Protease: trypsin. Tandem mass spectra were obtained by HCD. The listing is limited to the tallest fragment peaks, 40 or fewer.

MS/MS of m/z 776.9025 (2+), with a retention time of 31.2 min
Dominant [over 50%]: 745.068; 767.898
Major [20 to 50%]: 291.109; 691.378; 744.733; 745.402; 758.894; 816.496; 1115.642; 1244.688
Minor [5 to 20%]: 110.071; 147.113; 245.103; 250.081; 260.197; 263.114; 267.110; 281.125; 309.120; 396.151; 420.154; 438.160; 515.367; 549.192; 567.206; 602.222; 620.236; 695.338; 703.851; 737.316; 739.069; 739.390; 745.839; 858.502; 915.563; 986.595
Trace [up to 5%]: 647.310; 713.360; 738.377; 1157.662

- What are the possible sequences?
  (ac)-EHEEAVSVDRVLK (very high, 99%)

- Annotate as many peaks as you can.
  [(147.113, "y1"), (260.197, "y2"), (515.367, "y4"), (816.496, "y7"), (915.563, "y8"), (986.595, "y9"), (1115.642, "y10"), (1244.688, "y11"), (691.378, "y12++"), (309.120, "b2"), (438.160, "b3"), (567.206, "b4"), (737.316, "b6"), (647.310, "b11++"), (703.851, "b12++"), (291.109, "b2-H2O"), (420.154, "b3-H2O"), (549.192, "b4-H2O"), (620.236, "b5-H2O"), (695.338, "b12-NH3++"), (281.125, "a2"), (767.898, "p-H2O++"), (267.110, "int(HE)"), (396.151, "int(HEE)"), (110.071, "imm(H)")]

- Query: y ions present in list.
  y1, y2, y4, y7, y8, y9, y10, y11 and y12.